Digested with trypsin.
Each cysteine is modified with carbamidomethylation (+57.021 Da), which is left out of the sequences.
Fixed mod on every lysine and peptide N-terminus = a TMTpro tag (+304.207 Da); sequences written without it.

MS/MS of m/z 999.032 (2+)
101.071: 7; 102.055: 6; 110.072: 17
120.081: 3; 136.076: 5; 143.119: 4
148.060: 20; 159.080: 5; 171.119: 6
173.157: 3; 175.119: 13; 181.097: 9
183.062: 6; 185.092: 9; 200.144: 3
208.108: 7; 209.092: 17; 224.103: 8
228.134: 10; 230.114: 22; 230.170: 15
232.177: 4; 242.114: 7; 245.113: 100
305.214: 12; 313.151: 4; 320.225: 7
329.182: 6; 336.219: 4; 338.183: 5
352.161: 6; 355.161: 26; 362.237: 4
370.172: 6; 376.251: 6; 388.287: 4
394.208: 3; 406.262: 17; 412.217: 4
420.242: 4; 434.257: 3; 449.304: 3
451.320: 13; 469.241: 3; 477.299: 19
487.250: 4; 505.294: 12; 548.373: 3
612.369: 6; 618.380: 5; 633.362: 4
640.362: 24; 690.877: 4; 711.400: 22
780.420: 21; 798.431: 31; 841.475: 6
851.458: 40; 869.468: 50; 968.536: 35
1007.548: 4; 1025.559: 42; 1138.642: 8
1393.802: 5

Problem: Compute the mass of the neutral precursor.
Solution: M = (m/z − 1.00728) × 2 = 1996.049 Da.

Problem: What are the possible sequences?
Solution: TAYASAVGIGTTQVQPE (confidence 0.99)

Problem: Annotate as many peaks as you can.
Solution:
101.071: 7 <Q immonium>; 102.055: 6 <E immonium>; 110.072: 17 <none>
120.081: 3 <none>; 136.076: 5 <Y immonium>; 143.119: 4 <none>
148.060: 20 <y1>; 159.080: 5 <none>; 171.119: 6 <none>
173.157: 3 <none>; 175.119: 13 <none>; 181.097: 9 <none>
183.062: 6 <none>; 185.092: 9 <none>; 200.144: 3 <none>
208.108: 7 <none>; 209.092: 17 <none>; 224.103: 8 <none>
228.134: 10 <internal QV>; 230.114: 22 <internal TQ>; 230.170: 15 <none>
232.177: 4 <none>; 242.114: 7 <none>; 245.113: 100 <y2>
305.214: 12 <whole tag>; 313.151: 4 <none>; 320.225: 7 <none>
329.182: 6 <internal TQV>; 336.219: 4 <none>; 338.183: 5 <none>
352.161: 6 <none>; 355.161: 26 <y3-18>; 362.237: 4 <none>
370.172: 6 <none>; 376.251: 6 <none>; 388.287: 4 <none>
394.208: 3 <none>; 406.262: 17 <b1>; 412.217: 4 <none>
420.242: 4 <none>; 434.257: 3 <none>; 449.304: 3 <a2>
451.320: 13 <none>; 469.241: 3 <none>; 477.299: 19 <b2>
487.250: 4 <none>; 505.294: 12 <none>; 548.373: 3 <none>
612.369: 6 <a3>; 618.380: 5 <none>; 633.362: 4 <none>
640.362: 24 <b3>; 690.877: 4 <none>; 711.400: 22 <b4>
780.420: 21 <b5-18>; 798.431: 31 <b5>; 841.475: 6 <a6>
851.458: 40 <b6-18>; 869.468: 50 <b6>; 968.536: 35 <b7>
1007.548: 4 <b8-18>; 1025.559: 42 <b8>; 1138.642: 8 <b9>
1393.802: 5 <none>

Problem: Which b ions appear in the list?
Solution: b1, b2, b3, b4, b5, b6, b7, b8 and b9.

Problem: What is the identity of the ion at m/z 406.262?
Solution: The peak at m/z 406.262 is the ion b1, which here means the first residue (T), charge 1+.

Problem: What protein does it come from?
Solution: MICOS complex subunit MIC60 (IMMT, Q16891), residues 742 to 758.

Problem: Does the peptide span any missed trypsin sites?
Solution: No missed sites.